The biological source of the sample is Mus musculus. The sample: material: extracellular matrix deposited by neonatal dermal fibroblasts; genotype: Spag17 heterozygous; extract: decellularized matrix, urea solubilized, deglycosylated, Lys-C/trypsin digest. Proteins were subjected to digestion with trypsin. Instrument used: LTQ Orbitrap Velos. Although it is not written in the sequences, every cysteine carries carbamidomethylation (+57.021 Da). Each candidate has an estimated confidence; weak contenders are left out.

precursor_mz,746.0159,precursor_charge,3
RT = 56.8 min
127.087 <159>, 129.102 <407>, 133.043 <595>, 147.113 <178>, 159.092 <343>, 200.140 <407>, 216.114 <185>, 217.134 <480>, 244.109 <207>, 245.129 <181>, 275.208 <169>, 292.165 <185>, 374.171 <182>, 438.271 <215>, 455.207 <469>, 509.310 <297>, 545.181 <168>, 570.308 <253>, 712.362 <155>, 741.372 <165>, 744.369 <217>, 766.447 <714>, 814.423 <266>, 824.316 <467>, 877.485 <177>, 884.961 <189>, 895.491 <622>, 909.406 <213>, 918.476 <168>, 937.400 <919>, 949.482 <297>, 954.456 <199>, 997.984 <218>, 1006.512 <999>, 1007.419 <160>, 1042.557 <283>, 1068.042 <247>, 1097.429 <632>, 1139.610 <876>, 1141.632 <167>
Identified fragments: 147.11 -> y1, 275.21 -> y2, 438.27 -> y3, 509.31 -> y4, 766.45 -> y7, 895.49 -> y8, 1042.56 -> y9, 1139.61 -> y10, 570.31 -> y10++, 244.11 -> b2, 824.32 -> b7, 937.40 -> b8, 1097.43 -> b9, 129.10 -> y1-H2O, 877.49 -> y8-H2O, 216.11 -> a2, 909.41 -> a8, 217.13 -> int PF-CO, 245.13 -> int PF, 292.17 -> int YK, 374.17 -> int PFE, 133.04 -> immonium C(cam), 159.09 -> immonium W
Sequences that fit:
* GWGPHCEICPFEGTVAYKK (0.99)
Formula: C101H146N26O28S2 | Calculated monoisotopic mass: 2235.0241 Da | Explained intensity: 65% | Backbone bonds with an ion: 11 of 18 | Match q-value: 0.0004 | Source protein: Fibrillin-1 (Fbn1, Q61554) | Protein's organism: Mus musculus | Observed mass: 2235.026 Da | Order not fixed by the main ion series: G1-W2, G3-E7, G13-V15